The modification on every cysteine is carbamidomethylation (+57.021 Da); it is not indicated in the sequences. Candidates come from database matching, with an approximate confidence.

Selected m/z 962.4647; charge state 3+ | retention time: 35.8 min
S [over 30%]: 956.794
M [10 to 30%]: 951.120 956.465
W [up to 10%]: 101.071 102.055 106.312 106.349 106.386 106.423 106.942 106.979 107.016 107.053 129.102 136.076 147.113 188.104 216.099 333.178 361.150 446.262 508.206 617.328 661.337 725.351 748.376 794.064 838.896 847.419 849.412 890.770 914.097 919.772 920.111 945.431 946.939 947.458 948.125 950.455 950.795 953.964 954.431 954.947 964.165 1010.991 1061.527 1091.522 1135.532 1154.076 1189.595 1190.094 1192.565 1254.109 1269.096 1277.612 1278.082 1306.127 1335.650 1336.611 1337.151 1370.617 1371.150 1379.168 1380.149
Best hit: QSYEAGQTKGRTEEKTNQTMGNIGEK (0.99)
PTMs: none; Formula: C117H193N37O46S; Mass error: +3.5 ppm; Share of listed intensity explained: 63%; Measured neutral mass: 2884.372 Da; Stretches of unproven order: G6-Q7, T8-E13, E14-K15, G21-N22, G24-E25
Interpreted peaks: 101.071 [a1], 102.055 [imm E], 129.102 [y1-H2O], 136.076 [imm Y], 147.113 [y1], 188.104 [a2], 216.099 [b2], 333.178 [y3], 361.150 [b3-H2O], 446.262 [y4], 508.206 [b4], 617.328 [y6], 725.351 [y13(2+)], 748.376 [y7], 838.896 [b15-NH3(2+)], 847.419 [b15(2+)], 849.412 [y8], 890.770 [y24(3+)], 954.947 [b17(2+)], 956.465 [precursor-H2O(3+)], 956.794 [precursor-NH3(3+)], 1061.527 [y19(2+)], 1091.522 [y10], 1154.076 [y21(2+)], 1189.595 [y22(2+)], 1190.094 [y22(2+) iso1], 1192.565 [y11], 1254.109 [y23(2+)], 1335.650 [y24(2+)], 1379.168 [y25(2+)]

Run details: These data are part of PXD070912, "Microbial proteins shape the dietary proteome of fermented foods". Recorded for this sample: material: tempeh; extract: SDS lysate, S-Trap tryptic peptides. Enzyme: trypsin. MS/MS on Orbitrap Exploris 480, fragmentation by HCD.